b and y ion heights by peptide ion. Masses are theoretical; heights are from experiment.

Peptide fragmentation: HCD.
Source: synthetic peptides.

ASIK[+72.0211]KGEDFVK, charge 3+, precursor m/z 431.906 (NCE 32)
[147.113:55] y(1)
[159.076:44] b(2)
[197.128:5] y(3)^2
[246.181:14] y(2)
[393.250:18] y(3)
[411.721:14] y(7)^2
[472.277:9] b(4)
[508.277:4] y(4)
[511.779:100] y(8)^2
[568.322:44] y(9)^2
[611.838:79] y(10)^2
[637.319:1] y(5)
[694.341:48] y(6)
[786.436:1] b(7)
[822.436:48] y(7)
[1022.552:23] y(8)
[1048.531:1] b(9)

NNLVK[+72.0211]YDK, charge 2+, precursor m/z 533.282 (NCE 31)
[147.113:22] y(1)
[229.093:81] b(2)
[262.140:26] y(2)
[313.163:1] y(4)^2
[342.177:37] b(3)
[362.697:1] y(5)^2
[419.239:1] y(6)^2
[425.203:53] y(3)
[441.246:2] b(4)
[460.230:1] b(7)^2
[625.319:94] y(4)
[724.388:100] y(5)
[837.472:44] y(6)
[951.515:5] y(7)

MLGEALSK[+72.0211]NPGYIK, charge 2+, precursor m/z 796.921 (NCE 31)
[147.113:40] y(1)
[245.132:62] b(2)
[260.197:30] y(2)
[302.153:39] b(3)
[423.260:15] y(3)
[431.196:16] b(4)
[446.250:2] y(7)^2
[480.282:9] y(4)
[489.766:1] y(8)^2
[502.233:19] b(5)
[546.308:7] y(9)^2
[557.284:1] b(10)^2
[577.334:100] y(5)
[615.317:7] b(6)
[646.348:1] y(11)^2
[691.377:42] y(6)
[723.869:3] b(13)^2
[731.401:3] y(13)^2
[891.493:16] y(7)
[902.465:1] b(8)
[978.525:69] y(8)
[1016.508:5] b(9)
[1091.609:56] y(9)
[1162.647:18] y(10)
[1170.582:1] b(11)
[1291.689:1] y(11)
[1333.646:1] b(12)
[1348.711:18] y(12)

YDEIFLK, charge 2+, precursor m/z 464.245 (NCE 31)
[147.113:72] y(1)
[260.197:74] y(2)
[279.098:37] b(2)
[407.265:51] y(3)
[408.140:16] b(3)
[520.349:23] y(4)
[521.224:3] b(4)
[649.392:60] y(5)
[668.293:1] b(5)
[764.419:100] y(6)

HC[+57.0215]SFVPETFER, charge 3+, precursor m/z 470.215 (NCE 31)
[175.119:33] y(1)
[226.119:8] y(3)^2
[266.602:1] b(4)^2
[298.097:47] b(2)
[304.162:9] y(2)
[364.663:1] b(6)^2
[385.129:25] b(3)
[389.690:50] y(6)^2
[451.230:13] y(3)
[532.197:57] b(4)
[552.278:74] y(4)
[617.763:2] b(10)^2
[631.266:56] b(5)
[681.320:32] y(5)
[728.318:1] b(6)
[778.373:100] y(6)
[857.361:2] b(7)

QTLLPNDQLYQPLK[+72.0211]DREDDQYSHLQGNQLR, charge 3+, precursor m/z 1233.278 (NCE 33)
[175.119:42] y(1)
[230.114:49] b(2)
[343.198:70] b(3)
[1192.583:57] y(19)^2
[1338.144:21] y(21)^2
[1343.682:51] y(11)
[1458.708:58] y(12)
[1458.715:58] y(23)^2
[1621.777:100] y(26)^2

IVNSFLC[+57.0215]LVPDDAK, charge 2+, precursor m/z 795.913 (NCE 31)
[147.113:9] y(1)
[213.160:23] b(2)
[218.150:13] y(2)
[327.203:6] b(3)
[333.177:12] y(3)
[414.235:5] b(4)
[448.204:3] y(4)
[459.223:1] y(8)^2
[515.766:2] y(9)^2
[545.257:100] y(5)
[561.303:5] b(5)
[644.325:20] y(6)
[674.387:1] b(6)
[757.409:6] y(7)
[834.418:7] b(7)
[917.440:14] y(8)
[947.502:2] b(8)
[1030.524:21] y(9)
[1046.570:1] b(9)
[1264.624:7] y(11)
[1378.667:5] y(12)
[1444.714:1] b(13)
[1477.736:1] y(13)

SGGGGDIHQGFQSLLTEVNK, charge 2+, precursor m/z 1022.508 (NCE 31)
[145.061:1] b(2)
[147.113:49] y(1)
[202.082:2] b(3)
[261.156:100] y(2)
[316.125:6] b(5)
[360.224:63] y(3)
[431.152:42] b(6)
[489.267:33] y(4)
[507.225:2] b(11)^2
[544.236:14] b(7)
[571.255:5] b(12)^2
[590.314:61] y(5)
[614.771:9] b(13)^2
[671.313:21] b(14)^2
[681.295:51] b(8)
[703.398:25] y(6)
[727.855:6] b(15)^2
[750.894:33] y(13)^2
[778.379:20] b(16)^2
[807.436:17] y(14)^2
[809.354:62] b(9)
[816.483:13] y(7)
[842.900:6] b(17)^2
[864.949:2] y(15)^2
[866.375:11] b(10)
[903.515:26] y(8)
[949.456:4] b(19)^2
[950.482:20] y(18)^2
[978.992:1] y(19)^2
[1031.573:8] y(9)
[1141.502:24] b(12)
[1178.642:10] y(10)
[1228.534:5] b(13)
[1235.663:43] y(11)
[1341.618:21] b(14)
[1363.722:27] y(12)
[1454.702:26] b(15)
[1500.781:32] y(13)
[1555.750:13] b(16)
[1613.865:1] y(14)
[1684.792:16] b(17)
[1728.891:1] y(15)
[1783.861:12] b(18)
[1785.913:2] y(16)

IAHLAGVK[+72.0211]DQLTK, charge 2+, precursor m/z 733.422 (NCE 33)
[147.113:19] y(1)
[185.128:2] b(2)
[248.160:20] y(2)
[322.187:100] b(3)
[361.245:6] y(3)
[435.271:20] b(4)
[489.303:10] y(4)
[506.309:13] b(5)
[563.330:5] b(6)
[604.330:9] y(5)
[641.362:35] y(11)^2
[662.398:8] b(7)
[676.880:9] y(12)^2
[804.446:13] y(6)
[862.515:6] b(8)
[903.515:4] y(7)
[960.536:46] y(8)
[977.541:5] b(9)
[1031.573:81] y(9)
[1105.600:6] b(10)
[1144.657:40] y(10)
[1218.684:5] b(11)
[1281.716:4] y(11)

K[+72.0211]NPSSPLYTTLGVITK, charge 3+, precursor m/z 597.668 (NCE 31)
[147.113:69] y(1)
[248.160:91] y(2)
[259.171:6] y(5)^2
[315.166:85] b(2)
[361.245:19] y(3)
[398.714:2] b(7)^2
[412.219:17] b(3)
[460.313:26] y(4)
[480.245:11] b(8)^2
[517.334:100] y(5)
[530.769:2] b(9)^2
[554.834:22] y(10)^2
[586.283:38] b(5)
[630.419:65] y(6)
[683.336:34] b(6)
[731.466:37] y(7)
[772.422:17] b(14)^2
[796.420:86] b(7)
[832.514:70] y(8)
[995.577:33] y(9)
[1060.531:8] b(9)
[1161.579:4] b(10)